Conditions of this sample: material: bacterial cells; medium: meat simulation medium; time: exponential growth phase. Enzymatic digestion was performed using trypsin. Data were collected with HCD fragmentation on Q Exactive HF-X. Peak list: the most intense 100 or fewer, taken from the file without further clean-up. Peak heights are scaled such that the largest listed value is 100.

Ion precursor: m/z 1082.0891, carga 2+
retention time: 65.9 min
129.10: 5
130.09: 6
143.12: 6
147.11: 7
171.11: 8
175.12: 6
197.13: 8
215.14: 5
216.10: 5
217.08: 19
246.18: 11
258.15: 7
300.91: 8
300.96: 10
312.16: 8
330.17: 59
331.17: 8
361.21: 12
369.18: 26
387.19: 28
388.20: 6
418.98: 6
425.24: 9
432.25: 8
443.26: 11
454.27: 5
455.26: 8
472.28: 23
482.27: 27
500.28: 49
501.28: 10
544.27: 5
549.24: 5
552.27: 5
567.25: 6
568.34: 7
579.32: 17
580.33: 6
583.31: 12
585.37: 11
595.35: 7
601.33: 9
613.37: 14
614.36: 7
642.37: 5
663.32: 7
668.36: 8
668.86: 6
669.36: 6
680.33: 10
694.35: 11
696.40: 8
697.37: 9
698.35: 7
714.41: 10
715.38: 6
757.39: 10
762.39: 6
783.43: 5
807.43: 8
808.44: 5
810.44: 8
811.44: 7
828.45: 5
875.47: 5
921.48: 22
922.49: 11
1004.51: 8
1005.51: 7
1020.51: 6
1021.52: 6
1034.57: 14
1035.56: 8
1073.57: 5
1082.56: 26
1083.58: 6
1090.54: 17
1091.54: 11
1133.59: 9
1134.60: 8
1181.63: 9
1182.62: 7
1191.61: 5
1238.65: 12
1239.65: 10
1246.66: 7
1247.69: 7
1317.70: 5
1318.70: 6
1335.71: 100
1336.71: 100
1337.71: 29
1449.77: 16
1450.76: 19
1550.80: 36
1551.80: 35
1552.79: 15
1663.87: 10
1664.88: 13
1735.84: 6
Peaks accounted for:
1336.71: y12+ isotope
1335.71: y12+
330.17: int ISE
500.28: b5+
1550.80: y14+
1551.80: y14+ isotope
1337.71: y12+ 2nd isotope
387.19: b4+
482.27: b5-H2O+
369.18: b4-H2O+
472.28: a5+
921.48: y8+
217.08: int SE
579.32: y5+
1552.79: y14+ 2nd isotope
1034.57: y9+
613.37: b6+
1664.88: y15+ isotope
1238.65: y11+
361.21: y3+
694.35: y6+
246.18: y2+
922.49: y8+ isotope
585.37: a6+
1239.65: y11+ isotope
1663.87: y15+
714.41: b7+
501.28: b5+ isotope
1181.63: y10+
312.16: int ISE-H2O
432.25: y4+
696.40: b7-H2O+
197.13: int IT-H2O
1035.56: y9+ isotope
807.43: y7+
331.17: int ISE isotope
668.36: y12++
171.11: b2+
810.44: b8-H2O+
614.36: b6+ isotope
258.15: b3+
147.11: y1+
595.35: b6-H2O+
388.20: b4+ isotope
143.12: a2+
668.86: y12++ isotope
130.09: y1-NH3+
580.33: y5+ isotope
1318.70: y12-NH3+
669.36: y12++ 2nd isotope
216.10: int TN
828.45: b8+
129.10: y1-H2O+
642.37: int PGFINL
215.14: int IT
1073.57: parent-NH3++
1317.70: y12-H2O+
808.44: y7+ isotope
Suggested sequence: GISELITNPGFINLDFADVK (confidence 99%)
Mods: none
Formula: C99H155N23O31
Precursor mass error: +17.4 ppm
Intensity explained: 73%
Bond coverage: 18 of 19
Precursor neutral mass: 2162.164 Da